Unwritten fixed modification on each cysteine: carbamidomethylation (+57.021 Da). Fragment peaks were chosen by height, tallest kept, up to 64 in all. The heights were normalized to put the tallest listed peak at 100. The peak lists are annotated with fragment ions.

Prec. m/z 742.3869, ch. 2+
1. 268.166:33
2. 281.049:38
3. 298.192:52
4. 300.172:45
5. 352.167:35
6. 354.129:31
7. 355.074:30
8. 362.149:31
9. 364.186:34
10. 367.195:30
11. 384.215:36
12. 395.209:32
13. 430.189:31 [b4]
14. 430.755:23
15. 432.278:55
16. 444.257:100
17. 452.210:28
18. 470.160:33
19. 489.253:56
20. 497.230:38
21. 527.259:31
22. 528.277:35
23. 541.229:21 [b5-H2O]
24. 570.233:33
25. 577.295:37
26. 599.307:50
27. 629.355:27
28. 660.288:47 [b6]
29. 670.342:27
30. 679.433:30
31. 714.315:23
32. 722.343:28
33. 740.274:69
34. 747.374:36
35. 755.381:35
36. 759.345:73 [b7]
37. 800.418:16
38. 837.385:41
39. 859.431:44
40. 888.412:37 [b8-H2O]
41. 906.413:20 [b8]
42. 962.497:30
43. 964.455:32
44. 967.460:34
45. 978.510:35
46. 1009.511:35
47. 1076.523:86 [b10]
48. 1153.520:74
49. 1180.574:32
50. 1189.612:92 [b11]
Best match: DKDAETVFGLLIY, 99%
PTMs: none | Chemical formula: C69H106N14O22 | Mass error: -0.9 ppm | Matched intensity: 20% | Bond coverage: 6 of 12 | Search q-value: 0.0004 | Neutral mass: 1482.759 Da | Cleavage: one end was not made by the enzyme | Residues the ladder does not order: D1-A4, E5-T6, G9-L10, I12-Y13

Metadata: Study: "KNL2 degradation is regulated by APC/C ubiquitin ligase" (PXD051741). Taxon: Arabidopsis thaliana. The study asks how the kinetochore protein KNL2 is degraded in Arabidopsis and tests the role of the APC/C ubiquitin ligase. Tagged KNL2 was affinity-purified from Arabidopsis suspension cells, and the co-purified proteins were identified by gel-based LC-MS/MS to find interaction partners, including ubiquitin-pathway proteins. Recorded for this sample: extract: IgG bead affinity purification, in-gel tryptic digest. Proteins were cut into peptides with trypsin. Instrument for these spectra: maXis.